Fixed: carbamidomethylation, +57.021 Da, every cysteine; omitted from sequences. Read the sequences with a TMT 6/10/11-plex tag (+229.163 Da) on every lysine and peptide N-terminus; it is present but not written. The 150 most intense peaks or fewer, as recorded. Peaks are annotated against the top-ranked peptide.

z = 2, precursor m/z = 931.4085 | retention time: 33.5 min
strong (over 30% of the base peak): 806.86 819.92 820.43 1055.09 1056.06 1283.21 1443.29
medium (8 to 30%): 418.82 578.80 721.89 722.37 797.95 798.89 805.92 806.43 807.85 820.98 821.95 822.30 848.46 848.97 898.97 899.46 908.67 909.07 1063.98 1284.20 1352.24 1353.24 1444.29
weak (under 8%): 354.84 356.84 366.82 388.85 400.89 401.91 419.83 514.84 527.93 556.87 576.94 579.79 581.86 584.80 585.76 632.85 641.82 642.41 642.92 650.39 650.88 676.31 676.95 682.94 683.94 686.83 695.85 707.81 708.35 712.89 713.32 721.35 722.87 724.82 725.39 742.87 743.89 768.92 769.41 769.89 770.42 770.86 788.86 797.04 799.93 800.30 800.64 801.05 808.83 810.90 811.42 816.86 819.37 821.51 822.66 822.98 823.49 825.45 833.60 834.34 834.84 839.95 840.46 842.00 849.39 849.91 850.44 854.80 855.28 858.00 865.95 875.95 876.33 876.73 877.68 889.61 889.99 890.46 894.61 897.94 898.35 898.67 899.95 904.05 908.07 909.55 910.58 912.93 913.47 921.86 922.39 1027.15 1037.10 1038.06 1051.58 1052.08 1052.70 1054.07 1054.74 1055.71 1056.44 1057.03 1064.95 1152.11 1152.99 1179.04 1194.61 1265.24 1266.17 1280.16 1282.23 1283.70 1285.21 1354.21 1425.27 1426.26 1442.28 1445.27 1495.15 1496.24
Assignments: y4 = 418.82 | y5 = 578.80 | y7 = 806.86 | y9 = 1063.98 | y11 = 1280.16 | b3 = 581.86 | b4 = 682.94 | b5 = 797.95 | b7 = 1055.09 | b8 = 1152.11 | b9 = 1283.21 | b10 = 1443.29 | b10++ = 721.89 | b12++ = 819.92 | b13++ = 848.46 | b6-H2O = 908.07 | b6-NH3 = 909.07 | b7-H2O = 1037.10 | b9-H2O = 1265.24 | b10-NH3 = 1426.26 | y4 13C = 419.83 | y5 13C = 579.79 | b4 13C = 683.94 | b5 13C = 798.89 | y7 13C = 807.85 | y9 13C = 1064.95 | b8 13C = 1152.99 | b10 13C = 1444.29
Peptide call: HSQTDQEPMCPVGM[+15.9949]
Estimated probability: 95%
Other possibilities: none found
Calculated monoisotopic mass: 1860.8007 Da
Precursor mass error: +0.9 ppm
From protein: Collagen alpha-2(IV) chain (COL4A2, P08572)
Organism: Homo sapiens
Peptide ends: one end was not made by the enzyme

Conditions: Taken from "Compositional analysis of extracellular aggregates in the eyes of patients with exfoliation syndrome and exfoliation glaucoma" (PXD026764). The sample comes from Homo sapiens. Experimental condition: material: lens capsule; fraction: 17% acetonitrile elution step. Digestion enzyme: trypsin. Acquired on Orbitrap Fusion with CID. Low-resolution MS/MS; allow 0.5 m/z on fragment masses.